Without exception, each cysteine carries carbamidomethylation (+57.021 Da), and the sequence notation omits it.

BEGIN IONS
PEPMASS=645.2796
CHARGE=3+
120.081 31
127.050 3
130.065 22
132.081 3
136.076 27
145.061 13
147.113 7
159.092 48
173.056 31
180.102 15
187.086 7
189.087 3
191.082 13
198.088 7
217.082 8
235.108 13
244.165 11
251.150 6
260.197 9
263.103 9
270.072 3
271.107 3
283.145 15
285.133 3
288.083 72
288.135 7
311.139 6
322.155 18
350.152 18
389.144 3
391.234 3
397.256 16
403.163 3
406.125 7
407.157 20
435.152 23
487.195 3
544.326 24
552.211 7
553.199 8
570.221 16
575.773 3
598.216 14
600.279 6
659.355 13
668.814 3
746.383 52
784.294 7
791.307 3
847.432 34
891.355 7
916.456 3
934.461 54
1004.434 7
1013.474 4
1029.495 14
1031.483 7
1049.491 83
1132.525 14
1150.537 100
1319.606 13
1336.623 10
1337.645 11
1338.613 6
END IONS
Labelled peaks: 147.11 [y1], 260.20 [y2], 397.26 [y3], 544.33 [y4], 659.36 [y5], 746.38 [y6], 847.43 [y7], 934.46 [y8], 1049.49 [y9], 1150.54 [y10], 575.77 [y10 2+], 1336.62 [y11], 668.81 [y11 2+], 173.06 [b2], 288.08 [b3], 435.15 [b4], 598.22 [b5], 784.29 [b6], 916.46 [y8-H2O], 1031.48 [y9-H2O], 1132.53 [y10-H2O], 270.07 [b3-H2O], 145.06 [a2], 407.16 [a4], 570.22 [a5], 189.09 [ST internal], 217.08 [TD internal], 235.11 [DF-CO internal], 251.15 [HL internal], 263.10 [DF internal], 283.15 [FY-CO internal], 285.13 [FH internal], 288.14 [WT internal], 311.14 [FY internal], 322.16 [YW-CO internal], 350.15 [YW internal], 403.16 [WTD internal], 487.20 [SDFH internal], 120.08 [immonium F], 136.08 [immonium Y], 159.09 [immonium W]
Peptide call: N[+0.9840]GDFYWTDSTSDFHLK (firm, 98%)
Precursor mass error: +0.2 ppm | Backbone bonds with an ion: 14 of 15 | Neutral mass: 1932.817 Da

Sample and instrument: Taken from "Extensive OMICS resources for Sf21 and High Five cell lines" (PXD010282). Organisms in this study: Spodoptera frugiperda and Trichoplusia ni. Sample conditions: strain: High Five; material: cells; extract: tryptic peptides, high pH reversed-phase prefractionated; method: MaxQuant Andromeda peak list, HCD FTMS. The digestion used trypsin. Note that fragments of known charge are reported as if singly charged.